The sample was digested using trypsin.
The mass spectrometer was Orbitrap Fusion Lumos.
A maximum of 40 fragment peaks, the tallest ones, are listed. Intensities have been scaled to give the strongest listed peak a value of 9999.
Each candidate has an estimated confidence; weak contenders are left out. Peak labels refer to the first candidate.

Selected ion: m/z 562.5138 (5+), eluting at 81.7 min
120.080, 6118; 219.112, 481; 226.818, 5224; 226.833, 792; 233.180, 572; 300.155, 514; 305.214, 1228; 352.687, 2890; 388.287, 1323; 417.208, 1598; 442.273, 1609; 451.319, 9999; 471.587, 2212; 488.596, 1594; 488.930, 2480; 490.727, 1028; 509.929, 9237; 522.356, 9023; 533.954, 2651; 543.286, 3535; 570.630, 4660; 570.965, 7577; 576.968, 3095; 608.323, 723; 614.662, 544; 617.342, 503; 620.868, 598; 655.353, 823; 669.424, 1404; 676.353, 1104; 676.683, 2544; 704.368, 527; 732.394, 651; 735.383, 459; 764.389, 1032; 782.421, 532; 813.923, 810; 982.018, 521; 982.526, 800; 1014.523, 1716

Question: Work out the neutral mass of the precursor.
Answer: Subtract 1.00728 from the m/z and multiply the result by 5: 2807.533 Da.

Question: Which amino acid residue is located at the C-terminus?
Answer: Lysine, K.

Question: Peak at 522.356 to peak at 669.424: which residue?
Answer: The two peaks differ by 147.068; this matches phenylalanine (F), residue mass 147.068.

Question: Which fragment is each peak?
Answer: 451.319: y1 +K[TMTpro] | 522.356: y2 +A | 669.424: y3 +F | 442.273: b1 +[TMTpro]-H | 704.368: b3 +FD | 352.687: b3²⁺ | 417.208: b4²⁺ +E | 490.727: b5²⁺ +M[Oxidation] | 471.587: b6³⁺ +K[TMTpro] | 764.389: b7²⁺ +D | 509.929: b7³⁺ | 813.923: b8²⁺ +V | 676.353: b12³⁺ | 219.112: internal FA | 300.155: internal IAD | 120.080: imm F | 305.214: whole tag | 676.683: b12³⁺ iso1

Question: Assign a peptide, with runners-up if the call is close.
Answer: [TMTpro]-HFDEM[Oxidation]K[TMTpro]DVTIADLFAK[TMTpro] (prob. 0.99)

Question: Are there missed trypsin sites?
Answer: n = 1; after K6.